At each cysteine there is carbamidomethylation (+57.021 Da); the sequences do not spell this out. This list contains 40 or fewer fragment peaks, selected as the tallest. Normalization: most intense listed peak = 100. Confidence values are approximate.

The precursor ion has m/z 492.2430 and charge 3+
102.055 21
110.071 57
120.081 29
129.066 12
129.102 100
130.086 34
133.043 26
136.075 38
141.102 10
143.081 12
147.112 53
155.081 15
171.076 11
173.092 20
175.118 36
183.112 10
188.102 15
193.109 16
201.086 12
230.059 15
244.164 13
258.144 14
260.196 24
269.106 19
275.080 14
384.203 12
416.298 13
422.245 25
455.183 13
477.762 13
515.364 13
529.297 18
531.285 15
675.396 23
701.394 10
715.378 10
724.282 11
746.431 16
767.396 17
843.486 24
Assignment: CNLDEPACVLKR (prob. 99%)
Mods: only the fixed ones
Chemical formula: C60H103N19O20S2
Calculated monoisotopic mass: 1473.7068 Da
Precursor error: +0.2 ppm
Order not fixed by the main ion series: C1-N2, L3-E5, L10-K11
Fragment annotation: 102.06 -> immonium E | 133.04 -> a1 | 175.12 -> y1 | 275.08 -> b2 | 416.30 -> y3 | 422.25 -> y7(2+) | 477.76 -> y8-18(2+) | 515.36 -> y4 | 675.40 -> y5 | 746.43 -> y6 | 843.49 -> y7

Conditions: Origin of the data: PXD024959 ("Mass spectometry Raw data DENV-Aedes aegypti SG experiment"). Species in the dataset: Aedes aegypti and Dengue virus. Cleavage enzyme: trypsin.